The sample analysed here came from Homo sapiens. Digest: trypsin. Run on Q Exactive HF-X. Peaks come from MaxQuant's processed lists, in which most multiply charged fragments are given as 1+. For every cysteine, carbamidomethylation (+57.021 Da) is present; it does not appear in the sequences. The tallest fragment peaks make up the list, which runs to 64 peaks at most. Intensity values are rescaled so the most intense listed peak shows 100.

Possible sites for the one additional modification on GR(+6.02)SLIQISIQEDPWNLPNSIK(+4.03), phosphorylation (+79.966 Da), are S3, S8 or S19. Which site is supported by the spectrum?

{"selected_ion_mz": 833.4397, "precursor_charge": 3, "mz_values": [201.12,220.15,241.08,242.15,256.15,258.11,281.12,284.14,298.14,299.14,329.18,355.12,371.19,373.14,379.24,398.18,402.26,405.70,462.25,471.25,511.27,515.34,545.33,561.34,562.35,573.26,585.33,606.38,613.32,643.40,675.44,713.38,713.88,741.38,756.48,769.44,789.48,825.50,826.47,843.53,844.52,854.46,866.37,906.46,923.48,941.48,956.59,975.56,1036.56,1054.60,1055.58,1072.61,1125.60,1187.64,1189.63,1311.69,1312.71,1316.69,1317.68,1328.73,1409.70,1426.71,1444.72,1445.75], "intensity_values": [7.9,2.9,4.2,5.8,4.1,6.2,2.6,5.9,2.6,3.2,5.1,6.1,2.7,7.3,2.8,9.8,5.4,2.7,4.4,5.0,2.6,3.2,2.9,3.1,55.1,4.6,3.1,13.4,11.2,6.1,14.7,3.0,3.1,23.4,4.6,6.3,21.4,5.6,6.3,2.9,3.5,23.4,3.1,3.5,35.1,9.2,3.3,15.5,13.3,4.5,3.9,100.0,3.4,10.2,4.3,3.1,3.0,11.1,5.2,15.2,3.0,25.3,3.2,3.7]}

Compatible with b5+ at 613.32, b6+ at 741.38 and b7+ at 854.46: S3. Not compatible: S8. The modification must be on S3, not on S19, to fit y5+ at 562.35, b7+ at 854.46 and y9+ at 1072.61. S3 bears the modification, and the peptide is GR(+6.02)S(+79.97)LIQISIQEDPWNLPNSIK(+4.03).

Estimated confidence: 0.99
Peak annotations: 562.35 = y5+ | 675.44 = y6+ | 789.48 = y7+ | 975.56 = y8+ | 1072.61 = y9+ | 1187.64 = y10+ | 1316.69 = y11+ | 220.15 = b2+ | 613.32 = b5+ | 741.38 = b6+ | 371.19 = b6++ | 854.46 = b7+ | 941.48 = b8+ | 471.25 = b8++ | 1311.69 = b11+ | 1426.71 = b12+ | 545.33 = y5-NH3+ | 1054.60 = y9-H2O+ | 1055.58 = y9-NH3+ | 585.33 = y10-H2O++ | 713.88 = y12-H2O++ | 402.26 = b4-H3PO4+ | 515.34 = b5-H3PO4+ | 643.40 = b6-H3PO4+ | 756.48 = b7-H3PO4+ | 843.53 = b8-H3PO4+ | 923.48 = b8-H2O+ | 462.25 = b8-H2O++ | 956.59 = b9-H3PO4+ | 1036.56 = b9-H2O+ | 1328.73 = b12-H3PO4+ | 1125.60 = b20-H3PO4++ | 713.38 = a6+ | 826.47 = a7+ | 201.12 = int(IS) | 242.15 = int(IQ) | 256.15 = int(PW-CO) | 258.11 = int(QE) | 281.12 = int(PNS-H2O) | 284.14 = int(PW) | 299.14 = int(PNS) | 329.18 = int(QIS) | 355.12 = int(QED-H2O) | 373.14 = int(QED) | 398.18 = int(PWN) | 511.27 = int(PWNL)